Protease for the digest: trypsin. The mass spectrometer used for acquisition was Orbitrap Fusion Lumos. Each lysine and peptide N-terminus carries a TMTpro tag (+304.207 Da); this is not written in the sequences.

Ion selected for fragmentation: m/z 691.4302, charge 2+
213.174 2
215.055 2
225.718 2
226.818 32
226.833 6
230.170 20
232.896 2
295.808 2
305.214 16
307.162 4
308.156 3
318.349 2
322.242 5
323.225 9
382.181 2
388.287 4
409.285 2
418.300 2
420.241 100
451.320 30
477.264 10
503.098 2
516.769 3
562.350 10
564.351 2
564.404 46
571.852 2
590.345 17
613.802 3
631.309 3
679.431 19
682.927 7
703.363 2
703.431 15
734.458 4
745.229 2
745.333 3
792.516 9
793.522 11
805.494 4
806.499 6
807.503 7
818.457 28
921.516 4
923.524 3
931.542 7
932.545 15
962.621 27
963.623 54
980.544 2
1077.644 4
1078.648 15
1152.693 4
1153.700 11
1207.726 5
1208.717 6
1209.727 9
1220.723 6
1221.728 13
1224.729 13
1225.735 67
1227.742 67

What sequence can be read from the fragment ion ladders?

With a charge of 2+, the precursor at m/z 691.4302 amounts to 1380.846 Da as a neutral molecule.

For the y series, read from the C-terminus and start from water plus a proton (19.018):
y1 451.320: +432.302 = K(+304.21)
y2 564.404: +113.084 = L/I
y3 679.431: +115.027 = D
y4 792.516: +113.085 = L/I
y6 962.621: +170.105 = a gap consistent with A + V, or G + L/I
The last y ion falls 419.23 short of MH+, which corresponds to tentatively D, after taking off the terminal +304.21

b ladder (N-terminus first), start = proton (1.007):
b1 420.241: +419.234 = tentatively D, after taking off the terminal +304.21
b2 477.264: +57.023 = G
b3 590.345: +113.081 = L/I
b4 703.431: +113.086 = L/I
b5 818.457: +115.026 = D
b6 931.542: +113.085 = L/I
Spacing between the final b ion and MH+ minus water: 432.30 = K(+304.21)

Reading, N- to C-terminus: <gap 419.234>GLLDLK (unresolved stretches are given as masses). Leu and Ile weigh the same, so both are written L.

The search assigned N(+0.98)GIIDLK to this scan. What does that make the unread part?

The gap of 419.234 is (+304.21)-N(+0.98), calculated 419.234.
Peptide mass: 1380.847 Da (calculated).

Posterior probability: 99%
Annotation: tag ion 305.21 | b1 420.24 | y1 451.32 | b2 477.26 | a3 562.35 | y2 564.40 | b3 590.35 | y3 679.43 | b4 703.43 | y4 792.52 | b5 818.46 | b6 931.54 | y6 962.62